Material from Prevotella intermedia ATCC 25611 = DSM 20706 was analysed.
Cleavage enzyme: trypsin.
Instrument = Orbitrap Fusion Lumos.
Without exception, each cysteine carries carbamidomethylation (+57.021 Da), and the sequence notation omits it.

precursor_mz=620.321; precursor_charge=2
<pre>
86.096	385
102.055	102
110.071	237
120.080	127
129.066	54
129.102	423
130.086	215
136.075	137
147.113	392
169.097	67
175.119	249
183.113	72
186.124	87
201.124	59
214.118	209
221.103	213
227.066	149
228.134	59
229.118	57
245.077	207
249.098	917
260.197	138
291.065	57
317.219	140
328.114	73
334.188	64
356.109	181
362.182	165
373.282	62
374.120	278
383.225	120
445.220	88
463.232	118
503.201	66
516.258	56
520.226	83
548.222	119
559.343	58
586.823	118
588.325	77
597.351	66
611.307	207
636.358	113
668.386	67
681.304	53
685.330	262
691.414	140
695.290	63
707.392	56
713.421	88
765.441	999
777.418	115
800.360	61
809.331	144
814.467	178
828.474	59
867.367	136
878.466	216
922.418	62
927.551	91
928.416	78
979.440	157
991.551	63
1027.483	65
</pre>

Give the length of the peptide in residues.
Number of residues: 11.

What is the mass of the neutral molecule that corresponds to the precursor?
1238.627 Da [(m/z − 1.00728) × 2].

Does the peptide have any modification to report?
Yes. Modification list: cyclisation to pyroglutamate on the N-terminus and oxidation on M6.

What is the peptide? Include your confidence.
(-17.03)-QHITAM(+15.99)ADLIK, probability 0.99

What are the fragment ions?
* 86.10 = imm L/I
* 110.07 = imm H
* 129.10 = y1-H2O+
* 130.09 = y1-NH3+
* 147.11 = y1+
* 221.10 = a2+
* 249.10 = b2+
* 260.20 = y2+
* 334.19 = a3+
* 362.18 = b3+
* 373.28 = y3+
* 445.22 = b4-H2O+
* 463.23 = b4+
* 516.26 = b5-H2O+
* 559.34 = y5+
* 588.33 = precursor-CH4SO++
* 681.30 = b6+
* 713.42 = y7-CH4SO+
* 777.42 = y7+
* 814.47 = y8-CH4SO+
* 867.37 = b8+
* 878.47 = y8+
* 927.55 = y9-CH4SO+
* 991.55 = y9+
Probably mixed in: EDEVPAFFKR, 2+, precursor 619.31. Ions: y1+ 175.12, b2+ 245.08, b3+ 374.12, y4+ 597.35, y5+ 668.39, y6+ 765.44